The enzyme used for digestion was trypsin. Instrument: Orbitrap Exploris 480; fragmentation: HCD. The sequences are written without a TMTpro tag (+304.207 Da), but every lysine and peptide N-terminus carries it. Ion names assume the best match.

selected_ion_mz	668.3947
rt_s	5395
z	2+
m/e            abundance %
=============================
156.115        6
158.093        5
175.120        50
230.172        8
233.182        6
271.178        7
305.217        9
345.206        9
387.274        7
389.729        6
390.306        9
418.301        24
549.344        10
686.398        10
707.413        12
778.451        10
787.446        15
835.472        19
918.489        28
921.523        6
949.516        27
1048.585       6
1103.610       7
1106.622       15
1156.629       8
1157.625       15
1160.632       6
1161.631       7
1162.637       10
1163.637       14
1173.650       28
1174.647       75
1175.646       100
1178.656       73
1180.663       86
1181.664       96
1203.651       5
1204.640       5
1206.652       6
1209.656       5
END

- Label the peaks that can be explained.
  * 175.120 = y1
* 918.489 = y9
* 949.516 = b7
* 418.301 = b1
* 835.472 = b6
* 787.446 = y8
* 707.413 = b4
* 778.451 = b5
* 686.398 = y7
* 549.344 = b2
* 390.306 = a1
* 305.217 = intact tag
* 387.274 = y3
* 271.178 = y2-NH3
* 1048.585 = b8
* 921.523 = a7
* 158.093 = y1-NH3

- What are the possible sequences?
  {"LMTGAGNVLR": 0.99}

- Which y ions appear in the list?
  y1, y3, y7, y8 and y9.

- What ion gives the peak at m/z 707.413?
  The annotation at m/z 707.413 is b4, which stands for the first 4 residues (LMTG), charge 1+.